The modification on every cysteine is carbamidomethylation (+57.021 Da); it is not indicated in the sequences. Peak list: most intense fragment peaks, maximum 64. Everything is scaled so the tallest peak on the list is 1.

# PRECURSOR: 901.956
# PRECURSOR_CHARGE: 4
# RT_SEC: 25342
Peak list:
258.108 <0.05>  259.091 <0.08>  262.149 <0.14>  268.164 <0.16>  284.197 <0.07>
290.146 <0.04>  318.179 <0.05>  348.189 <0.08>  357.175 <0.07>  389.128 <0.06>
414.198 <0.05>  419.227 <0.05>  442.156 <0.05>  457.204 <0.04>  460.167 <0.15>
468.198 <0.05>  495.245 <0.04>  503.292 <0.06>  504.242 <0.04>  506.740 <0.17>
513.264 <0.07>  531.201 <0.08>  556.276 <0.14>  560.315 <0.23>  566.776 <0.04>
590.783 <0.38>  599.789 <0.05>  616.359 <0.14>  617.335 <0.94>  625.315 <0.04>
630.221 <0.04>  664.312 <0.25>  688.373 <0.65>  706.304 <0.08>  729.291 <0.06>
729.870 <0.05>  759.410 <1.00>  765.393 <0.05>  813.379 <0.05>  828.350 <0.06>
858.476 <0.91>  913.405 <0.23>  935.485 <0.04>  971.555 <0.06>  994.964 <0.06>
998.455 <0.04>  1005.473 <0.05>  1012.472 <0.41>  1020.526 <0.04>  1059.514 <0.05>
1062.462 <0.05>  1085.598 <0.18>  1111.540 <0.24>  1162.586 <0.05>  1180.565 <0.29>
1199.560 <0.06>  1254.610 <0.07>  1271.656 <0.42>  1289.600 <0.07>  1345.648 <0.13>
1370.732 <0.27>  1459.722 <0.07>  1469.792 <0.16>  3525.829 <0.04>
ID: IGLPEDCGAVVSFLASDDAAFVVGENIVAAGGQLSR
Certainty: 0.99
Monoisotopic mass: 3603.7879 Da
Matched intensity: 71%
Backbone bonds with an ion: 18 of 35
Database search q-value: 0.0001
Stretches of unproven order: I1-L3, P4-D6, C7-A9, S12-F13, L14-F21, G24-E25, Q33-L34, S35-R36
Matched peaks:
ion	m/z
y2 +SR	262.149
y4 +QL	503.292
y5 +G	560.315
y6 +G	617.335
y7 +A	688.373
y8 +A	759.410
y9 +V	858.476
y10 +I	971.555
y11 +N	1085.598
y13 +GE	1271.656
y14 +V	1370.732
y15 +V	1469.792
b3 +IGL	284.197
b6 +PED	625.315
b9 +CGA	913.405
b10 +V	1012.472
b11 +V	1111.540
b13 +SF	1345.648
b12-H2O	1180.565
internal DAA	258.108
internal GLP	268.164
internal AFV	318.179
internal SFL	348.189
internal ENI	357.175
internal ASDD	389.128
internal GENI	414.198
internal SFLA	419.227

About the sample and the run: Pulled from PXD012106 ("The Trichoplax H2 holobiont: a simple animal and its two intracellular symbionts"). The sample was sourced from Trichoplax sp. H2. Sample details: material: whole animals. Enzymatic digestion was performed using trypsin. Acquisition details: instrument Q Exactive, fragmentation HCD.